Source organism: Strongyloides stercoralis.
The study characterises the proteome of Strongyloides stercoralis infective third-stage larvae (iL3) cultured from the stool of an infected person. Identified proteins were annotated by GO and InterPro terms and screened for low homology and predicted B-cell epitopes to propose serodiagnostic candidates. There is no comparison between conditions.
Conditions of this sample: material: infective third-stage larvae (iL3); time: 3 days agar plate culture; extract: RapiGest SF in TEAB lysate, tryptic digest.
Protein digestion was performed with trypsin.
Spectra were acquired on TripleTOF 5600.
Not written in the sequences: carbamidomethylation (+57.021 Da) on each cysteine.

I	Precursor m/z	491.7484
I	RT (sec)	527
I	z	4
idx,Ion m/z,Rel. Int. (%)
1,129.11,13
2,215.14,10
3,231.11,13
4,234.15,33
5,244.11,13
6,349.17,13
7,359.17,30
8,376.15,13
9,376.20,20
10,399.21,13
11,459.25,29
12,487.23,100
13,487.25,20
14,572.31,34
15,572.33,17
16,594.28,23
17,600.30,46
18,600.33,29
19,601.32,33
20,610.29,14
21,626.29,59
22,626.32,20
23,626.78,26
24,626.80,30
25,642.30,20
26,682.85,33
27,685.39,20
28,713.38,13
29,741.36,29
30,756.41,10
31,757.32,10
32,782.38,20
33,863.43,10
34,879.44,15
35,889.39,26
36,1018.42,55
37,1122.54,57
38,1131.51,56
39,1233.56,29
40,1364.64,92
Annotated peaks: y2 234.15; y3 349.17; b3 359.17; int(PYD) 376.15; int(QNR) 399.21; b4 487.23; precursor-H2O⁴⁺ 487.25; a5 572.31; b5 600.30; y10²⁺ 626.29; y15³⁺ 626.32; b6 713.38; y7 879.44; y10-H2O 1233.56; y11 1364.64
First choice: SRDQILEDQNRPYDSK
Chance of being right: 99%
Could also be: n/a
Formula: C81H130N26O31 | Calculated mass: 1962.9395 Da | Bonds covered: 8 of 15 | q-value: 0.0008 | Observed mass: 1962.964 Da